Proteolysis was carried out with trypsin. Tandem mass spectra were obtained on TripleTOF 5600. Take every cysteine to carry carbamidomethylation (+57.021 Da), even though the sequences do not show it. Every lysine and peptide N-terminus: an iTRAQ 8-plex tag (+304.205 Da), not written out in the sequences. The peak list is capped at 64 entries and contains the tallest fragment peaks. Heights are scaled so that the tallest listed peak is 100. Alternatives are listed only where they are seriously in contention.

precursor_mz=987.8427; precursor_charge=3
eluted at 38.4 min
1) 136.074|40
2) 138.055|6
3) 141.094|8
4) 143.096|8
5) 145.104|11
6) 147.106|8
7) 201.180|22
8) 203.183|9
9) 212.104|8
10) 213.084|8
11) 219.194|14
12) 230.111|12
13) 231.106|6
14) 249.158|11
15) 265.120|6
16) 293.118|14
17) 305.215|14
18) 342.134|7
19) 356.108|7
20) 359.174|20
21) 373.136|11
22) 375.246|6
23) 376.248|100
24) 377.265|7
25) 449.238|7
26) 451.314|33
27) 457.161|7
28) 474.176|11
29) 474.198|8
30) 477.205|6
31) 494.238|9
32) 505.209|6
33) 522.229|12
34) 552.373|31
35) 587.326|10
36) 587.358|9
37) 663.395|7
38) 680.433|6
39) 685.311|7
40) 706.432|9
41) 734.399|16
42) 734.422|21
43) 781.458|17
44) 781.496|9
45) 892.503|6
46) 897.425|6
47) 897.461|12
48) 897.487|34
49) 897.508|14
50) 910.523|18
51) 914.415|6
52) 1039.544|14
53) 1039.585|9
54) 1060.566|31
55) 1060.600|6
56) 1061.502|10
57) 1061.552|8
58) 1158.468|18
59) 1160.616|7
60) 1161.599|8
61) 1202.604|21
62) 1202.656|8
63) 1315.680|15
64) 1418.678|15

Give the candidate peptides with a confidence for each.
APNFYYTQEDILYEETQTK (0.99)

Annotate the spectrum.
451.314 y1
552.373 y2
680.433 y3
781.458 y4
910.523 y5
1039.544 y6
1202.604 y7
1315.680 y8
376.248 b1
734.422 b4
897.487 b5
1161.599 b7
1418.678 b9
663.395 y3-NH3
892.503 y5-H2O
212.104 int PN
230.111 int TQ
373.136 int QED
474.198 int FYY
522.229 int PNFY
136.074 imm Y

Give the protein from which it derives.
PRISE-like Rossmann-fold domain-containing protein (Ahy_A05g022481, A0A445D0U4), residues 208 to 226; it is shared, with other genes numbering 1.

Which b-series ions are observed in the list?
b1, b4, b5, b7 and b9.

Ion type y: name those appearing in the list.
y1, y2, y3, y4, y5, y6, y7 and y8.